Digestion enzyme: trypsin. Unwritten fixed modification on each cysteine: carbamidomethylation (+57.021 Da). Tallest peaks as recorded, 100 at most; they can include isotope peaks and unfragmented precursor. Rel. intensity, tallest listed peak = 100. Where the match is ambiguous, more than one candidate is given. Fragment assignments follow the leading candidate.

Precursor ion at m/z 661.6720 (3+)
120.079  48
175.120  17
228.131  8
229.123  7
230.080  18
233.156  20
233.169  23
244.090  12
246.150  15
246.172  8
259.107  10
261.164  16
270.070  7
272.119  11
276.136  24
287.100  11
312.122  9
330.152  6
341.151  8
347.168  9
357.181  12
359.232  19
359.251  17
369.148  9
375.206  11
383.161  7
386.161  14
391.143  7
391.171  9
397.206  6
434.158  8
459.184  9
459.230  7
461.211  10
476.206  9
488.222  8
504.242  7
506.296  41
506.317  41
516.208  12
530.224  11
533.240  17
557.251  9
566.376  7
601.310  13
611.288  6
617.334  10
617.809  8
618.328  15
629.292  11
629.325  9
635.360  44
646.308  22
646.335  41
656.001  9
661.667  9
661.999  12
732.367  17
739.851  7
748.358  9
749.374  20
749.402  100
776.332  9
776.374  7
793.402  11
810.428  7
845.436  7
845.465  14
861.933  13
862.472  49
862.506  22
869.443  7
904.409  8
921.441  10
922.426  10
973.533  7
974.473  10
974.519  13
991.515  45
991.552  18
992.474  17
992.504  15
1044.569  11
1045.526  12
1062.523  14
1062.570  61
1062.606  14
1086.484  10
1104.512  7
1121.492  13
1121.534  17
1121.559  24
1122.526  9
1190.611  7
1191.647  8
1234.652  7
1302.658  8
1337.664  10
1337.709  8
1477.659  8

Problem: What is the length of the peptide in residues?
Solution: Peptide length = 17 residues.

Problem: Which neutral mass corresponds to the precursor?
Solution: Neutral mass = 3 × (m/z − 1.00728) = 1981.994 Da.

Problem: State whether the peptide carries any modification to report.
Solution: No.

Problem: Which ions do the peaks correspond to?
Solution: 749.40 [y_6]; 1062.57 [y_9]; 862.47 [y_7]; 120.08 [imm(F)]; 991.52 [y_8]; 635.36 [y_5]; 506.32 [y_4]; 276.14 [internal FQ]; 233.17 [a_2]; 646.31 [b_6]; 230.08 [internal ND]; 732.37 [y_6-17]; 1121.53 [b_10]; 992.47 [b_9]; 175.12 [y_1]; 261.16 [b_2]; 618.33 [y_5-17]; 845.47 [y_7-17]; 861.93 [y_15^2+]; 974.52 [y_8-17]; 1045.53 [y_9-17]; 357.18 [internal ELN]; 287.10 [internal NDG]; 375.21 [b_3]; 629.29 [b_6-17]; 793.40 [b_7]; 1044.57 [y_9-18]; 530.22 [b_5-17]; 617.33 [y_5-18]; 921.44 [b_8]; 974.47 [b_9-18]; 1337.66 [y_11]; 656.00 [precursor-17^3+]; 904.41 [b_8-17]; 973.53 [y_8-18]; 776.37 [b_7-17]; 1104.51 [b_10-17]; 1190.61 [y_10]

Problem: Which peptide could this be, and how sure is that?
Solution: FINDGVFQAELNEFLAR
Confidence: 99%

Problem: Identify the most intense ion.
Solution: Peak m/z 749.402 -> y_6: the last 6 residues (NEFLAR), charge 1+.

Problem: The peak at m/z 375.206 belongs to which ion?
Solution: That's b_3 at m/z 375.206, in other words the first 3 residues (FIN), charge 1+.